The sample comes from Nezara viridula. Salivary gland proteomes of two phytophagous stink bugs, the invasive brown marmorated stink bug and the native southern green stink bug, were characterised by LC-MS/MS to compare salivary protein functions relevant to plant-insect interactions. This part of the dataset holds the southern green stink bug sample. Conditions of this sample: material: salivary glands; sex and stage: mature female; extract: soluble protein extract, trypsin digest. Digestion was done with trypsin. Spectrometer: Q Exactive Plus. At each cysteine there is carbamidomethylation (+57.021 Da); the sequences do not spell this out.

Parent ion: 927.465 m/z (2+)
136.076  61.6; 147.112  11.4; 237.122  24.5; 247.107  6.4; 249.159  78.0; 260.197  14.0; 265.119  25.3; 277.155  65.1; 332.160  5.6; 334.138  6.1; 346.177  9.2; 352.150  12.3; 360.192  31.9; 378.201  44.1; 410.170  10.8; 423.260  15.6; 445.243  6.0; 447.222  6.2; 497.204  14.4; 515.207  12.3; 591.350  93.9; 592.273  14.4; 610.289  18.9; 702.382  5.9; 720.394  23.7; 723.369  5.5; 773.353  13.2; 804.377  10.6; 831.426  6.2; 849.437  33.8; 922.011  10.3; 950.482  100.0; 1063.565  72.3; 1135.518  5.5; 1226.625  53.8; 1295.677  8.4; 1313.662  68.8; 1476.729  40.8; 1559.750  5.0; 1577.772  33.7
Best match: IYTYSYLTEEPAYLK (99%)
Mods: none
Elemental formula: C89H128N16O27
Bonds covered: 12 of 14
Organism: Nezara viridula
Precursor neutral mass: 1852.915 Da
Order taken from the database: I1-Y2, P11-A12
Ion assignments: y1 (147.112), y2 (260.197), y3 (423.260), y5 (591.350), y6 (720.394), y7 (849.437), y8 (950.482), y9 (1063.565), y10 (1226.625), y11 (1313.662), y12 (1476.729), y13 (1577.772), b2 (277.155), b3 (378.201), y6-H2O (702.382), y7-H2O (831.426), y13-H2O (1559.750), b3-H2O (360.192), b5-H2O (610.289), b6-H2O (773.353), a2 (249.159), internal YT-CO (237.122), internal YT-H2O (247.107), internal YT (265.119), internal PAY (332.160), internal TYS-H2O (334.138), internal TYS (352.150), internal PAYL (445.243), imm Y (136.076)